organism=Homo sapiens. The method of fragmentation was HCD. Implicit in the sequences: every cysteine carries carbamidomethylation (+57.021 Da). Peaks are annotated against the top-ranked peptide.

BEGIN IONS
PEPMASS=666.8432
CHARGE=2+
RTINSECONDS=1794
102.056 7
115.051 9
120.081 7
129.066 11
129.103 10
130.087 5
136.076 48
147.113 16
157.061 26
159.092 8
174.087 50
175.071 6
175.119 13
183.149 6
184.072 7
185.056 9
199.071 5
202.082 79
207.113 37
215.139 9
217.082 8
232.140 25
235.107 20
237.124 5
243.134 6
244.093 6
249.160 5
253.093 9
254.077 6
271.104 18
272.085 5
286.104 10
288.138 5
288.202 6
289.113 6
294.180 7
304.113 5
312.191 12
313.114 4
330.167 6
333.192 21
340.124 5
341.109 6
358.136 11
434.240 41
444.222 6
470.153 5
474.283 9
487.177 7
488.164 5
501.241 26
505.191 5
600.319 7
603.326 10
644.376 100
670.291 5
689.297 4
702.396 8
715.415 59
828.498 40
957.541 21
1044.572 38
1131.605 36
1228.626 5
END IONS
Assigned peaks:
102.056: imm. E
129.103: y1-H2O
130.087: y1-NH3
147.113: y1
157.061: SS-H2O internal
159.092: imm. W
174.087: a2
175.071: SS internal
184.072: b2-H2O
185.056: b2-NH3
199.071: SE-H2O internal
202.082: b2
215.139: IT internal
217.082: SE internal
243.134: EL internal
271.104: b3-H2O
272.085: b3-NH3
286.104: SSE-H2O internal
289.113: b3
294.180: PIT-H2O internal
304.113: SSE internal
312.191: PIT internal
330.167: SEL internal
333.192: y2
358.136: b4-H2O
434.240: y3
487.177: b5-H2O
488.164: b5-NH3
505.191: b5
644.376: y5
715.415: y6
828.498: y7
957.541: y8
1044.572: y9
1131.605: y10
Best hit: NSSSELAPITWK
Reliability: high, 99%
PTMs: none | Formula: C59H93N15O20 | Calculated mass: 1331.6721 Da | Cleavages seen: 9 of 11 | Source protein: Glycine dehydrogenase (decarboxylating), mitochondrial (GLDC, P23378) | Taxon: Homo sapiens | Stretches of unproven order: N1-S2, P8-I9